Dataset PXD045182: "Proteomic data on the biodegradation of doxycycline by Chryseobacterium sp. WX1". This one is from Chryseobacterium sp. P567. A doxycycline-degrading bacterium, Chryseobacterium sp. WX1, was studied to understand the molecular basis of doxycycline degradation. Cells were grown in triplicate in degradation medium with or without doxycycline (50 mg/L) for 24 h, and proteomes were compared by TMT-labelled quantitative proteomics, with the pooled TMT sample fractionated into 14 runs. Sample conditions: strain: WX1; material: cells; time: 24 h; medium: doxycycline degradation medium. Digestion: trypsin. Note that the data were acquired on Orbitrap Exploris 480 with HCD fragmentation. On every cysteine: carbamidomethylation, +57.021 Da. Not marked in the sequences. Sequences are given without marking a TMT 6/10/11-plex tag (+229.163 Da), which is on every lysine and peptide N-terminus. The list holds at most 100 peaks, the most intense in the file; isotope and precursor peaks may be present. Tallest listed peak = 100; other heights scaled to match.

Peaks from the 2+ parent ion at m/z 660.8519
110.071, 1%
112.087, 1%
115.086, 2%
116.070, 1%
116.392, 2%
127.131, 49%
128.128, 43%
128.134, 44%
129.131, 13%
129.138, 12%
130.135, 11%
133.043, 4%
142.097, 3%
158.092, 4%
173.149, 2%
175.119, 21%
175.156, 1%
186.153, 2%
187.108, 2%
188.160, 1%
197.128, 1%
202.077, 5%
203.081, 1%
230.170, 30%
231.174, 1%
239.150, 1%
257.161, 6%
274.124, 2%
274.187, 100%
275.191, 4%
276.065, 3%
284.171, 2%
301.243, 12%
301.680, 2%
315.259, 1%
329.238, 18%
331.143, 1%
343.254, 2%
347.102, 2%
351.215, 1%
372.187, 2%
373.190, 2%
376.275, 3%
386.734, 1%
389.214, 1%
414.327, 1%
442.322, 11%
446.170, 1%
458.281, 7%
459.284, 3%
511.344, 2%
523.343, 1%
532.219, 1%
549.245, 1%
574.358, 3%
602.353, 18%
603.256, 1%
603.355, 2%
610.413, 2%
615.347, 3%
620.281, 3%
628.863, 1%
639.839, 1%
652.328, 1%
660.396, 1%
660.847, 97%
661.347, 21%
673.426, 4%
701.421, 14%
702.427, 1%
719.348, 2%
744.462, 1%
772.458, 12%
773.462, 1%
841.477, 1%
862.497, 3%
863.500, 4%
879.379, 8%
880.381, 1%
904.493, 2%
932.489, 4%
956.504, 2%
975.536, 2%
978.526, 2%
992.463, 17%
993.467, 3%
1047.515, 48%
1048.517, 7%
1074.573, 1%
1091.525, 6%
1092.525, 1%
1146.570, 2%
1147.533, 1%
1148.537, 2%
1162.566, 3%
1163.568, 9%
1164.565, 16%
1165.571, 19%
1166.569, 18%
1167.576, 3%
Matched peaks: 175.12 -> y1, 274.19 -> y2, 389.21 -> y3, 549.25 -> y4, 620.28 -> y5, 719.35 -> y6, 879.38 -> y7, 992.46 -> y8, 329.24 -> b1, 442.32 -> b2, 602.35 -> b3, 701.42 -> b4, 772.46 -> b5, 932.49 -> b6, 1047.52 -> b7, 158.09 -> y1-NH3, 257.16 -> y2-NH3, 372.19 -> y3-NH3, 532.22 -> y4-NH3, 603.26 -> y5-NH3, 301.24 -> a1, 414.33 -> a2, 574.36 -> a3, 673.43 -> a4, 744.46 -> a5, 904.49 -> a6, 660.85 -> p++, 274.12 -> internal LC, 276.07 -> internal CD, 331.14 -> internal CVA, 347.10 -> internal ACD, 373.19 -> internal LCV, 446.17 -> internal VACD, 112.09 -> immonium R-NH3, 133.04 -> immonium C(cam), 230.17 -> tag ion, 127.13 -> tag reporter, 128.13 -> tag reporter, 128.13 -> tag reporter, 129.13 -> tag reporter, 129.14 -> tag reporter, 130.14 -> tag reporter, 231.17 -> tag ion M+1, 275.19 -> y2 M+1, 603.36 -> b3 M+1, 661.35 -> p++ M+1, 702.43 -> b4 M+1, 773.46 -> b5 M+1, 880.38 -> y7 M+1, 993.47 -> y8 M+1, 1048.52 -> b7 M+1
Best candidate: VLCVACDVR
How sure: confident, 99%
Mods: only the fixed ones
Chemical formula: C52[13C]4H98N15[15N]O16S2
Mass error: -0.0 ppm
Share of listed intensity explained: 81%
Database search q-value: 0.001
Precursor neutral mass: 1319.689 Da
Stretches of unproven order: none